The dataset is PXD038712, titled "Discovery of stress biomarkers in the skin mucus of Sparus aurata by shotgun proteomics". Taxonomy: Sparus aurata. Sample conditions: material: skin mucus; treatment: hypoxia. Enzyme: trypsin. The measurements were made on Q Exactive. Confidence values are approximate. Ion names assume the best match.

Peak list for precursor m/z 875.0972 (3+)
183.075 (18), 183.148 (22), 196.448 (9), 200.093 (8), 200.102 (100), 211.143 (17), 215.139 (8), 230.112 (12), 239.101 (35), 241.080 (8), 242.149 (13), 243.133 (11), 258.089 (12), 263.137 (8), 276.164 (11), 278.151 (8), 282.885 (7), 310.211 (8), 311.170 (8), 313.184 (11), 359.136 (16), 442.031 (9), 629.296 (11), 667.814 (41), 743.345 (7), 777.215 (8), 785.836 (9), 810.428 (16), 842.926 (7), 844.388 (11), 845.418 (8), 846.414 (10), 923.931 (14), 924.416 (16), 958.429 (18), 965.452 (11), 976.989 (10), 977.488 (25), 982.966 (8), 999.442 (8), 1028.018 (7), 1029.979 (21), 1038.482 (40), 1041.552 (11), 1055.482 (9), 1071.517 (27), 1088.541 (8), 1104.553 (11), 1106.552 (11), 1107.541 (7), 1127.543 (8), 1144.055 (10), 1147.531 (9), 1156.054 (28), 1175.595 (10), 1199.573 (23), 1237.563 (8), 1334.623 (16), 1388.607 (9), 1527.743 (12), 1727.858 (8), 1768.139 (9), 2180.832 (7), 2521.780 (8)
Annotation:
* 629.296 = y(5)
* 743.345 = y(6) +N
* 844.388 = y(7) +T
* 958.429 = y(8) +N
* 1071.517 = y(9) +L
* 1199.573 = y(10) +Q
* 1527.743 = y(13) +NTL
* 1727.858 = y(15) +SL
* 976.989 = y(17)++ +PQ
* 1156.054 = y(20)++ +PC[Carbamidomethyl]T
* 200.102 = b(2) +AQ
* 313.184 = b(3) +I
* 1147.531 = y(20)-NH3++
* 183.075 = b(2)-NH3
* 965.452 = b(9)-H2O
* 359.136 = int(PC[Carbamidomethyl]T)
ID: AQIPC[Carbamidomethyl]TPQSLNTLQLNTNSTEHR - high, 99%
Modified residues: carbamidomethylation on C5
Chemical formula: C108H179N35O39S
Theoretical neutral mass: 2622.2820 Da
Cleavages seen: 11 of 22
Taxon: Sparus aurata
Residues the ladder does not order: A1-Q2, P4-T6, P7-Q8, S9-L10, N11-L13, S19-R23